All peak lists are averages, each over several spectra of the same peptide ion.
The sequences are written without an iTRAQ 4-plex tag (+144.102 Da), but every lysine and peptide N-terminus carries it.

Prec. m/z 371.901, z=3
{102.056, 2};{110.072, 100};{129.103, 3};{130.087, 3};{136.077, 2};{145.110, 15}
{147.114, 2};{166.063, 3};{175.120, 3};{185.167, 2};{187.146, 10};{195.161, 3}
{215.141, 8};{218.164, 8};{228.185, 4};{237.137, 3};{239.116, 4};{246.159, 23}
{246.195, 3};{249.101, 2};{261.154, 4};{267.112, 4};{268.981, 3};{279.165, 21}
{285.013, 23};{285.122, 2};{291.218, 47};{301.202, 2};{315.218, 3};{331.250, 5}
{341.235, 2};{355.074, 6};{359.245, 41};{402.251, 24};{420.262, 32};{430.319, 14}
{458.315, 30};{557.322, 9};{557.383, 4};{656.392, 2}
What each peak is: y(1) +K at 291.218; y(2) +E at 420.262; y(3) +H at 557.322; y(3) 2+ at 279.165; y(4) +V at 656.392; b(1) +T at 246.159; b(2) +L at 359.245; b(3) +V at 458.315; b(4) +V at 557.383; y(2)-H2O at 402.251; b(2)-H2O at 341.235; a(1) at 218.164; a(2) at 331.250; a(3) at 430.319; int. VH at 237.137; int. HE-CO at 239.116; int. HE-H2O at 249.101; int. HE at 267.112; Imm-E at 102.056; Imm-H at 110.072; cleaved tag at 145.110
Peptide: TLVVHEK
Match probability: 99%
Calculated monoisotopic mass: 1112.6797 Da; Bonds covered: 6 of 6

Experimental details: Sample source (organism): Plasmodium falciparum. These are HCD spectra.